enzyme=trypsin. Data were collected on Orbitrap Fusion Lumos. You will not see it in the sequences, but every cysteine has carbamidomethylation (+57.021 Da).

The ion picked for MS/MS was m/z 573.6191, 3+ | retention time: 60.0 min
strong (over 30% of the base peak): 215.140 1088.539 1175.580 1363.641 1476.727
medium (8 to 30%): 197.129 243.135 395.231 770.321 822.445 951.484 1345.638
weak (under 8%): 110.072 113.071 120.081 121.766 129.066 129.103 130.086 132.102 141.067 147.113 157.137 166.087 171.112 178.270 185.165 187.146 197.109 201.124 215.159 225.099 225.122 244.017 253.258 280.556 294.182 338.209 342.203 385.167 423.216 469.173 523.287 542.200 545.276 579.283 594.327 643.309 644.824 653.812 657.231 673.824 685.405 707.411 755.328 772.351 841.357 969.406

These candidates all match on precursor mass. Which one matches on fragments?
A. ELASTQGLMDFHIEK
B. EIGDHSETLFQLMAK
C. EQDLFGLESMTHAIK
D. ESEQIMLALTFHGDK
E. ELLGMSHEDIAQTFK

ELLGMSHEDIAQTFK, labeled E. Ion matches (b and y): 4 for A, 3 for B, 1 for C, 1 for D and 14 for E.

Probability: 0.99
Peaks accounted for:
| m/z | ion |
|---|---|
| 147.113 | y1 |
| 294.182 | y2 |
| 395.231 | y3 |
| 523.287 | y4 |
| 594.327 | y5 |
| 707.411 | y6 |
| 822.445 | y7 |
| 951.484 | y8 |
| 1088.539 | y9 |
| 1175.580 | y10 |
| 653.812 | y11++ |
| 1363.641 | y12 |
| 1476.727 | y13 |
| 243.135 | b2 |
| 129.103 | y1-H2O |
| 130.086 | y1-NH3 |
| 579.283 | y10-H2O++ |
| 1345.638 | y12-H2O |
| 225.122 | b2-H2O |
| 338.209 | b3-H2O |
| 215.140 | a2 |
| 171.112 | internal-LG |
| 225.099 | internal-SH |
| 469.173 | internal-SHED |
| 110.072 | H immonium |
| 120.081 | F immonium |